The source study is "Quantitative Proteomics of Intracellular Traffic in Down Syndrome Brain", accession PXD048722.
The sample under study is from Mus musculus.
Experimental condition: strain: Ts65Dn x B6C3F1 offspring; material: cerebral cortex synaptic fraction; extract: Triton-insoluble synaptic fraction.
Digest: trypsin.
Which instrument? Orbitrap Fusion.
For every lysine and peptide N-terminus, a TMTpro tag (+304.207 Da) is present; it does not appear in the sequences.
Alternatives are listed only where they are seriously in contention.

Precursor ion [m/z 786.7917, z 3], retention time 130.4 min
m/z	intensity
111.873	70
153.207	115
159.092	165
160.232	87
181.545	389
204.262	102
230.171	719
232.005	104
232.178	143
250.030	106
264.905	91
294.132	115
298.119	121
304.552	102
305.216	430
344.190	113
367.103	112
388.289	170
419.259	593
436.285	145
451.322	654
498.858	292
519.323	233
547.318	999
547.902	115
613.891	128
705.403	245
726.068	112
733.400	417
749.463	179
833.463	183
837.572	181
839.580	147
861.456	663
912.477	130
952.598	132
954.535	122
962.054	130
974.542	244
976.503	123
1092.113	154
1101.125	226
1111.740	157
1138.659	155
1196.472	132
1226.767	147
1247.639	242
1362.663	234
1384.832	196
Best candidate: NQWQLSADDLKK 0.99
Modified residues: only the fixed ones
Calculated monoisotopic mass: 2357.3525 Da
Explained intensity: 60%
Cleavages seen: 9 of 11
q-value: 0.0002
Species: Mus musculus
Peak annotations:
- b2, 547.318
- b4, 861.456
- y1, 451.322
- b1, 419.259
- tag ion, 305.216
- b3, 733.400
- y3^2, 498.858
- a3, 705.403
- b5, 974.542
- b8, 1247.639
- b9, 1362.663
- a2, 519.323
- y7, 1384.832
- a4, 833.463
- y8^2, 749.463
- imm(W), 159.092
- y4, 1111.740
- y5, 1226.767
- y11-NH3^2, 962.054
- y5^2, 613.891
- b11^2, 954.535